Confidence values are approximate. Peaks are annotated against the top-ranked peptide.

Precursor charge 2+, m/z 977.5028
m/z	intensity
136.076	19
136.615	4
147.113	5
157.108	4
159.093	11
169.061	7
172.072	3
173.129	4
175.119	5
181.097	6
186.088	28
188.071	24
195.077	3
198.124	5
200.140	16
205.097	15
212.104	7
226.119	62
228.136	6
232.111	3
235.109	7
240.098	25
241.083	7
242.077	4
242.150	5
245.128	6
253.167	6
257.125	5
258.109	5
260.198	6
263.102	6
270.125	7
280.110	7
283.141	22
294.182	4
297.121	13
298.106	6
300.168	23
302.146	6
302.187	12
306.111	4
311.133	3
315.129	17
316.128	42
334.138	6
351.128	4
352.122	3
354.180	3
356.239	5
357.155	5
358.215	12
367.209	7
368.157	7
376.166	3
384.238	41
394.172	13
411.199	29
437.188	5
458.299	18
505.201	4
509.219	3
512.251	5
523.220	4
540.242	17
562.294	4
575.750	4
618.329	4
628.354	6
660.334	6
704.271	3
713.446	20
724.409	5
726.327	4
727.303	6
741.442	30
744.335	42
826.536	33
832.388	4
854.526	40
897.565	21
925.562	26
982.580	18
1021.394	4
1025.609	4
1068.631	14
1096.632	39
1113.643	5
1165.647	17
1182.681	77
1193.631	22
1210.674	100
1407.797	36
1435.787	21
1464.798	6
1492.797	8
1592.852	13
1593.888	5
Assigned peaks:
y1 +W: 205.10
y2 +E: 334.14
y6: 744.34
b2 +NL: 228.14
b3 +R: 384.24
b5 +PF: 628.35
b6 +L: 741.44
b7 +I: 854.53
b8 +A: 925.56
b9 +G: 982.58
b10 +N: 1096.63
b11 +N: 1210.67
b13 +PQ: 1435.79
b14 +G: 1492.80
y2-H2O: 316.13
y6-H2O: 726.33
y6-NH3: 727.30
b3-NH3: 367.21
b6-NH3: 724.41
b11-NH3: 1193.63
a2: 200.14
a3: 356.24
a6: 713.45
a7: 826.54
a8: 897.57
a10: 1068.63
a11: 1182.68
a13: 1407.80
int(IAG): 242.15
int(PQG): 283.14
int(GQE-H2O): 297.12
int(GQE): 315.13
int(AGNN): 357.16
int(PFL): 358.22
int(PQGQ): 411.20
int(PQGQE): 540.24
imm. W: 159.09
Rank 1: NLRPFLIAGNNPQGQEW (99%)
Elemental formula: C88H132N26O25; Theoretical neutral mass: 1952.9857 Da; Matched intensity: 63%; Cleavages seen: 13 of 16; Measured neutral mass: 1952.991 Da; Termini: one end was not made by the enzyme; Order not shown by the fragments: N1-L2, P4-F5, P12-Q13

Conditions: The analysed material came from Arabidopsis thaliana. The proteins were cleaved with trypsin. Instrument = Q Exactive HF; fragmentation = HCD.